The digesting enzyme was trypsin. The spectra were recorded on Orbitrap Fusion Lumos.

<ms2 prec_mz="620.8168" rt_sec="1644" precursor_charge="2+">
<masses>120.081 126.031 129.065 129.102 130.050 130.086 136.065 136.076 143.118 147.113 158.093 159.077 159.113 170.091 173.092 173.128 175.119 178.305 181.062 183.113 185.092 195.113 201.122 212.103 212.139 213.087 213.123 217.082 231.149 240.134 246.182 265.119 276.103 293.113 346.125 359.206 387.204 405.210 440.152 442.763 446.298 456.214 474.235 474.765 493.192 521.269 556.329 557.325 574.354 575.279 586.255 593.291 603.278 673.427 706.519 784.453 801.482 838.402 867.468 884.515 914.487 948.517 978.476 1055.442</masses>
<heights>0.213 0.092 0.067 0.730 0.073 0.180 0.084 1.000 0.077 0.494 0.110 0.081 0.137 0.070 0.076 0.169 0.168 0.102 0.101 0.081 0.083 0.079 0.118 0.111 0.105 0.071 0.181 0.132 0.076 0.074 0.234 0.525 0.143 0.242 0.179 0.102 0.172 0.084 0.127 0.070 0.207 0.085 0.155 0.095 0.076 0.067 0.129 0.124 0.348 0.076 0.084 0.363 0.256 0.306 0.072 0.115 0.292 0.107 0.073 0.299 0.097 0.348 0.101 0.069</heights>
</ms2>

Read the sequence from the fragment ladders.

For the precursor at m/z 620.8168 in charge state 2+, the neutral mass is 1239.619 Da.

y fragments, read from the C-terminus, starting with one water and one proton (19.018):
y1 147.113: +128.095 = K
y2 246.182: +99.069 = V
y4 446.298: +200.116 = possibly L/I + S, or T + V (order not shown)
y5 574.354: +128.056 = Q
y6 673.427: +99.073 = V
y7 801.482: +128.055 = Q
y8 948.517: +147.035 = M(+15.99)
MH+ - last y ion: 292.11 = possibly E + Y (order not shown)

b series from the N-terminal end, starting value H+ (1.007):
b2 293.113: +292.106 = possibly E + Y (order not shown)
b3 440.152: +147.039 = M(+15.99)

Partial sequence: <292.106>M(ox)QVQ<200.116>VK.

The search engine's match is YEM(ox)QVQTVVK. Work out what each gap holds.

Gap 292.106 -> YE (292.106)
Gap 200.116 -> TV (200.116)
Its calculated mass is 1239.617 Da, and the precursor gives 1239.619.

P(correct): 99%
Peaks accounted for: 129.102 (y1-H2O+), 130.086 (y1-NH3+), 136.076 (Imm-Y), 147.113 (y1+), 173.128 (int(TV-CO)), 183.113 (int(TV-H2O)), 201.122 (int(TV)), 246.182 (y2+), 265.119 (a2+), 276.103 (int(M(ox)Q)), 293.113 (b2+), 440.152 (b3+), 442.763 (y8-CH4SO++), 446.298 (y4+), 474.765 (y8++), 557.325 (y5-NH3+), 574.354 (y5+), 603.278 (b5-CH4SO+), 673.427 (y6+), 784.453 (y7-NH3+), 801.482 (y7+), 884.515 (y8-CH4SO+), 948.517 (y8+)